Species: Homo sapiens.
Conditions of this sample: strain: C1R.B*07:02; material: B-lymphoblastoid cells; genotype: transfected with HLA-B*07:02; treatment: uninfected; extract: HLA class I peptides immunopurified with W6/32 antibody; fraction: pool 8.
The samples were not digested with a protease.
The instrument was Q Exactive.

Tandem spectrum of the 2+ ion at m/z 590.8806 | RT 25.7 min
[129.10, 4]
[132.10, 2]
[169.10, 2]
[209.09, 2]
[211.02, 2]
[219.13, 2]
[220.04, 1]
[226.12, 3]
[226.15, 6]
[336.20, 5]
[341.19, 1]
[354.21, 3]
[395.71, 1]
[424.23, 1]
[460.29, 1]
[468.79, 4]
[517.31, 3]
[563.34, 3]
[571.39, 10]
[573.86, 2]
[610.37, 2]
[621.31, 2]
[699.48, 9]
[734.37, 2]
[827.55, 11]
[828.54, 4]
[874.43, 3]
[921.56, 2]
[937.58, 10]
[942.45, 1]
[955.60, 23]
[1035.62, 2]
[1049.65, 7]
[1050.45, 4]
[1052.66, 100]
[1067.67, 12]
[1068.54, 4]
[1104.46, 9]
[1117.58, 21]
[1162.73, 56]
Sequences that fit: {"KPQQKGLRLL": "99%"}
PTMs: none
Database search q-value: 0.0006
Source protein: DNA dC->dU-editing enzyme APOBEC-3H (APOBEC3H, Q6NTF7)
Protein's organism: Homo sapiens
Order not fixed by the main ion series: G6-R8
Marked peaks: y1 (132.10), int(PQ) (226.12), b2 (226.15), b3-18 (336.20), b3 (354.21), b8^2 (468.79), y5 (571.39), b5 (610.37), y6 (699.48), y7 (827.55), y8 (955.60), y9-17 (1035.62), b9 (1049.65), y9 (1052.66)